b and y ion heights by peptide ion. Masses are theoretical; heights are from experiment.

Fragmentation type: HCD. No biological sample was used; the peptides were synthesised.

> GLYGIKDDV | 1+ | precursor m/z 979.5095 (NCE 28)
334.176 21.0 = b3
391.198 98.0 = b4
476.235 100.0 = y4
504.282 37.0 = b5
589.319 18.0 = y5
646.341 42.0 = y6
747.404 42.0 = b7
809.404 49.0 = y7
862.430 63.0 = b8

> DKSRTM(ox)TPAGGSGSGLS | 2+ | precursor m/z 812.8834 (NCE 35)
106.050 5.0 = y1
219.134 42.0 = y2
244.129 18.0 = b2
276.155 9.0 = y3
331.161 6.0 = b3
363.187 12.0 = y4
420.209 11.0 = y5
467.227 3.0 = b8++
487.262 24.0 = b4
502.745 12.0 = b9++
507.241 10.0 = y6
531.256 16.0 = b10++
559.767 25.0 = b11++
564.262 11.0 = y7
588.310 13.0 = b5
603.283 38.0 = b12++
621.284 21.0 = y8
631.793 42.0 = b13++
647.806 4.0 = y14++
675.309 42.0 = b14++
692.321 7.0 = y9
703.820 100.0 = b15++
735.345 28.0 = b6
755.370 14.0 = y16++
760.362 53.0 = b16++
789.374 68.0 = y10
836.393 55.0 = b7
890.421 7.0 = y11
933.446 6.0 = b8
1004.483 43.0 = b9
1061.504 24.0 = b10
1118.526 23.0 = b11
1205.558 12.0 = b12
1262.579 12.0 = b13
1349.611 6.0 = b14
1381.638 5.0 = y15
1406.633 19.0 = b15

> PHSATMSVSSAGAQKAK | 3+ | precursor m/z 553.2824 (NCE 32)
147.113 9.0 = y1
218.150 8.0 = y2
235.119 52.0 = b2
273.174 1.0 = y5++
301.685 10.0 = y6++
313.142 4.0 = b6++
322.151 3.0 = b3
337.203 20.0 = y7++
346.245 11.0 = y3
356.658 15.0 = b7++
380.719 20.0 = y8++
393.188 4.0 = b4
406.192 8.0 = b8++
424.235 35.0 = y9++
449.708 12.0 = b9++
473.769 5.0 = y10++
474.303 7.0 = y4
493.224 1.0 = b10++
494.236 11.0 = b5
517.285 2.0 = y11++
545.341 12.0 = y5
582.806 2.0 = y12++
602.362 86.0 = y6
625.276 23.0 = b6
633.330 6.0 = y13++
668.848 9.0 = y14++
673.399 48.0 = y7
756.367 2.0 = b16++
760.431 55.0 = y8
780.894 14.0 = y16++
811.377 19.0 = b8
847.463 100.0 = y9
898.409 6.0 = b9
946.532 10.0 = y10
985.441 2.0 = b10
1033.564 11.0 = y11

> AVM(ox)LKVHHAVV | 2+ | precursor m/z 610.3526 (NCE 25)
118.086 2.0 = y1
171.113 7.0 = b2
217.155 4.0 = y2
318.148 11.0 = b3
425.251 10.0 = y4
431.232 5.0 = b4
466.760 20.0 = b8++
502.279 57.0 = b9++
525.300 17.0 = y9++
551.813 100.0 = b10++
562.310 7.0 = y5
574.834 2.0 = y10++
658.396 4.0 = b6
661.378 4.0 = y6
795.455 8.0 = b7
902.557 6.0 = y8
932.513 4.0 = b8
1049.592 3.0 = y9

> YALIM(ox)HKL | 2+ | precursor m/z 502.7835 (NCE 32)
132.102 26.0 = y1
235.108 100.0 = b2
260.197 17.0 = y2
348.192 28.0 = b3
385.733 53.0 = y6++
397.256 38.0 = y3
421.252 42.0 = y7++
544.291 39.0 = y4
657.375 56.0 = y5
770.459 71.0 = y6
841.496 46.0 = y7

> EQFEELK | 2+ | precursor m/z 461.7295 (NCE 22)
147.113 20.0 = y1
258.108 10.0 = b2
260.197 25.0 = y2
333.179 15.0 = y5++
389.239 32.0 = y3
397.208 3.0 = y6++
518.282 45.0 = y4
663.262 1.0 = b5
665.350 100.0 = y5
793.409 1.0 = y6

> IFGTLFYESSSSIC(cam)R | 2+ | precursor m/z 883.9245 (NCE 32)
175.119 13.0 = y1
261.160 31.0 = b2
318.181 9.0 = b3
335.150 8.0 = y2
419.229 22.0 = b4
448.234 3.0 = y3
532.313 5.0 = b5
535.266 9.0 = y4
622.298 11.0 = y5
679.381 2.0 = b6
709.330 16.0 = y6
796.362 48.0 = y7
925.404 57.0 = y8
1088.468 100.0 = y9
1235.536 94.0 = y10
1348.620 33.0 = y11
1449.668 8.0 = y12
1506.689 30.0 = y13
1653.758 4.0 = y14

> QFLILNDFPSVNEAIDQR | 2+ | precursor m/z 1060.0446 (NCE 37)
175.119 11.0 = y1
276.134 38.0 = b2
303.178 100.0 = y2
389.218 65.0 = b3
418.204 8.0 = y3
502.302 5.0 = b4
531.289 3.0 = y4
564.786 1.0 = y10++
602.326 12.0 = y5
731.368 3.0 = y6
845.411 8.0 = y7
944.480 3.0 = y8
1031.512 5.0 = y9
1128.564 42.0 = y10
1275.633 22.0 = y11
1390.660 5.0 = y12
1504.703 11.0 = y13
1617.787 9.0 = y14
1730.871 3.0 = y15

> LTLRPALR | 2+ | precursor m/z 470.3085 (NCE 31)
175.119 100.0 = y1
215.139 26.0 = b2
288.203 19.0 = y2
306.701 4.0 = y5++
363.243 9.0 = y6++
413.767 11.0 = y7++
456.293 73.0 = y4
484.324 19.0 = b4
652.414 16.0 = b6
765.498 42.0 = b7

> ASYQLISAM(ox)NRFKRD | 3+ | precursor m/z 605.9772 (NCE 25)
134.045 2.0 = y1
159.076 8.0 = b2
322.140 3.0 = b3
450.198 12.0 = b4
491.748 3.0 = y7++
527.267 9.0 = y8++
563.282 11.0 = b5
570.783 54.0 = y9++
627.325 100.0 = y10++
676.366 3.0 = b6
683.867 99.0 = y11++
747.896 50.0 = y12++
763.398 2.0 = b7
829.428 24.0 = y13++
872.944 8.0 = y14++

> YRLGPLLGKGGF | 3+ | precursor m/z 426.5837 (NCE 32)
166.086 6.0 = y1
223.108 2.0 = y2
245.642 2.0 = b4++
280.129 2.0 = y3
289.668 3.0 = y6++
294.169 32.0 = b5++
320.172 7.0 = b2
350.711 3.0 = b6++
394.737 2.0 = y8++
408.224 18.0 = y4
433.256 4.0 = b3
465.246 84.0 = y5
490.277 100.0 = b4
578.330 49.0 = y6
587.330 8.0 = b5
691.414 7.0 = y7
700.414 60.0 = b6